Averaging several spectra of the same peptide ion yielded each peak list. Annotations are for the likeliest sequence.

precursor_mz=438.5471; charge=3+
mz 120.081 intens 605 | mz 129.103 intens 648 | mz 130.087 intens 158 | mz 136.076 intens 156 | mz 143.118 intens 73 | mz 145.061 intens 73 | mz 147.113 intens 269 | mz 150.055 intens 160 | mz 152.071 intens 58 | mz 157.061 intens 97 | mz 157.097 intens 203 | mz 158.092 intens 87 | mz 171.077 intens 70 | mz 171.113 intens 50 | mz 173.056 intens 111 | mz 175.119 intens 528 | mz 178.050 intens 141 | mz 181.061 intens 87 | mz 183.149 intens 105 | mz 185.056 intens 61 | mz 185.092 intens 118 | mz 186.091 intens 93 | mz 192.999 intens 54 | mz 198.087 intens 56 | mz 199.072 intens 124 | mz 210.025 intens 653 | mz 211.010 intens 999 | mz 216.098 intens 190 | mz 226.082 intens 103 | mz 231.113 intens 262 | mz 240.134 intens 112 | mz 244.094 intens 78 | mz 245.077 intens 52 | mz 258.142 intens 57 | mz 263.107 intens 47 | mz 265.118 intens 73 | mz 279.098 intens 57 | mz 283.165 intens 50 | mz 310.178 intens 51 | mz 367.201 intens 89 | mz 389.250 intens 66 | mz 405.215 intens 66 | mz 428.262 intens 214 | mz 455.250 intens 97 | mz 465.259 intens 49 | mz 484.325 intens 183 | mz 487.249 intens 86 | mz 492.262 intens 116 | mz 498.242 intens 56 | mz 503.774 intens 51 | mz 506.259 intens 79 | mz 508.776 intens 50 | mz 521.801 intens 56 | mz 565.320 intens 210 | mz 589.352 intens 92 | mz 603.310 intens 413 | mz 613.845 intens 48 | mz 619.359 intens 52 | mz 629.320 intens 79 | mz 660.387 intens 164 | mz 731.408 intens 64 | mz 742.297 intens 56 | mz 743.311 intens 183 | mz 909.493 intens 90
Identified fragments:
y1 +R	175.119
y5	589.352
y6 +A	660.387
b2 +DG	173.056
b3 +A	244.094
y1-NH3	158.092
b3-H2O	226.082
a2	145.061
a3	216.098
Likeliest peptide: DGAAN(deam)SHAAIMVR - confident
Modified residues: deamidation on N5 | Theoretical neutral mass: 1312.6194 Da | Matched intensity: 15% | Backbone bonds with an ion: 5 of 12 | Organism: Escherichia coli

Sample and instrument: Sample source (organism): Escherichia coli. Note that fragmentation was by HCD.